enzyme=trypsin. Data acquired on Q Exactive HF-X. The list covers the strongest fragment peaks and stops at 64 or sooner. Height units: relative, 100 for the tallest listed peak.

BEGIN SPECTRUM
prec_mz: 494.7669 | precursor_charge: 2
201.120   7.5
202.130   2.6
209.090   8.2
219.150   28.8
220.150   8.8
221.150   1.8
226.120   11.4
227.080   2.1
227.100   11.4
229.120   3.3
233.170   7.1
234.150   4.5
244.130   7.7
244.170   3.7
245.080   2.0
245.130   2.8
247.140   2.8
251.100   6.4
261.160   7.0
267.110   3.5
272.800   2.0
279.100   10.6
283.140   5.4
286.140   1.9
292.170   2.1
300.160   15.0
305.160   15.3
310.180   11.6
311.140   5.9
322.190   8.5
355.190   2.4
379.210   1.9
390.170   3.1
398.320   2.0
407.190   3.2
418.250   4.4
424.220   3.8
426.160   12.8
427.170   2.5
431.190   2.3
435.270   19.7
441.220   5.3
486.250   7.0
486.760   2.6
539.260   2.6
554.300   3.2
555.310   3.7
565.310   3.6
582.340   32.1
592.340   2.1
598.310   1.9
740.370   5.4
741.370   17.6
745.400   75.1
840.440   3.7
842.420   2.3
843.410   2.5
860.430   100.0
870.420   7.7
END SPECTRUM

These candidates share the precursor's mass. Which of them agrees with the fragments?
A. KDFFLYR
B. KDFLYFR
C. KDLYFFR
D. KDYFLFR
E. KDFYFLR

Answer: D

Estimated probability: 0.99
Peak assignments:
m/z 226.120: b2-H2O
m/z 227.100: b2-NH3
m/z 244.130: b2
m/z 261.160: int. FL
m/z 279.100: int. DY
m/z 305.160: y2-NH3
m/z 311.140: int. YF
m/z 322.190: y2
m/z 390.170: b3-NH3
m/z 407.190: b3
m/z 418.250: y3-NH3
m/z 424.220: int. YFL
m/z 435.270: y3
m/z 486.250: precursor-NH3++
m/z 565.310: y4-NH3
m/z 582.340: y4
m/z 745.400: y5
m/z 842.420: y6-H2O
m/z 843.410: y6-NH3
m/z 860.430: y6